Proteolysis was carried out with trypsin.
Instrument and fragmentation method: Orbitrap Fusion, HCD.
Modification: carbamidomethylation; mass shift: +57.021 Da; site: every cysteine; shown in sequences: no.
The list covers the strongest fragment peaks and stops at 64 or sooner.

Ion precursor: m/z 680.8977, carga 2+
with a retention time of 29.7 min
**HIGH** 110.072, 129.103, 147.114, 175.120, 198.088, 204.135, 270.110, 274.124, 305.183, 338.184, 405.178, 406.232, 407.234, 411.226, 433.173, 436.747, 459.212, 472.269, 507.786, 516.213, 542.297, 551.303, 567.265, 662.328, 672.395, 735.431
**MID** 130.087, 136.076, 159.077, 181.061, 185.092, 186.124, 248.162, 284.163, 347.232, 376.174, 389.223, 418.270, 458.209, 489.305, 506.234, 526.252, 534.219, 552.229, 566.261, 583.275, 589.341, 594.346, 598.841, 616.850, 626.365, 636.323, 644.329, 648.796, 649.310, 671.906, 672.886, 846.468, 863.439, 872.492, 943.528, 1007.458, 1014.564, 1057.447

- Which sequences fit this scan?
  RSHQLIHAASLK - 99%

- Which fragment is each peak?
  147.114: y1, 347.232: y3, 418.270: y4, 489.305: y5, 626.365: y6, 735.431: b6, 872.492: b7, 436.747: b7^2, 943.528: b8, 472.269: b8^2, 1014.564: b9, 507.786: b9^2, 551.303: b10^2, 129.103: y1-H2O, 130.087: y1-NH3, 542.297: b10-H2O^2, 598.841: b11-H2O^2, 110.072: imm. H